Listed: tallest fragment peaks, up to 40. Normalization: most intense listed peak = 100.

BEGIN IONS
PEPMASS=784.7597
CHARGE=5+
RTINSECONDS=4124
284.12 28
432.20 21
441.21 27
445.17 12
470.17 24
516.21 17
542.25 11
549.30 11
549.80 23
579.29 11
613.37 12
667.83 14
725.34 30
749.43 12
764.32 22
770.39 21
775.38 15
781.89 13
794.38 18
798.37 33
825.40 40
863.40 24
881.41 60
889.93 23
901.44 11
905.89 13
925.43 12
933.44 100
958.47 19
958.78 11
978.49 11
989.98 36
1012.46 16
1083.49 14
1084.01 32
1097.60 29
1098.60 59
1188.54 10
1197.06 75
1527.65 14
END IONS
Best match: ALHGEATNSMASDNQPEGMISESLDNLESMM[+15.9949]PNKVR
How sure: low
Alternative assignments: ALHGEATNSMASDNQPEGMISESLDNLESM[+15.9949]MPNKVR (low)
Same sequence; the site is what is uncertain.
Source protein: Double-stranded RNA-specific adenosine deaminase (ADAR, P55265)
Position in protein: 679-714
Neutral mass: 3918.762 Da
Fragment assignments (first sequence):
m/z 284.12: int. PEG
m/z 432.20: b(9)-18^2
m/z 441.21: b(9)^2
m/z 445.17: int. SDNQ
m/z 542.25: b(11)^2
m/z 579.29: b(6)
m/z 613.37: y(5)
m/z 667.83: y(11)^2
m/z 725.34: y(12)^2
m/z 764.32: b(15)^2
m/z 781.89: y(13)^2
m/z 794.38: b(8)
m/z 798.37: y(21)^3
m/z 825.40: y(14)^2
m/z 863.40: b(9)-18
m/z 881.41: b(9)
m/z 889.93: y(15)^2
m/z 901.44: y(16)-64^2
m/z 905.89: b(18)^2
m/z 933.44: y(16)^2
m/z 978.49: y(8)
m/z 989.98: y(17)^2
m/z 1012.46: b(10)
m/z 1083.49: b(11)
m/z 1084.01: y(19)^2
m/z 1188.54: y(21)-17^2
m/z 1197.06: y(21)^2
m/z 1527.65: b(15)

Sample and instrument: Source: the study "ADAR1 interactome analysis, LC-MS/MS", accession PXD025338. Taxon: Homo sapiens. Sample conditions: strain: HEK-293T; material: cells. The digestion used trypsin. The mass spectrometer used was Q Exactive, with HCD as the fragmentation method.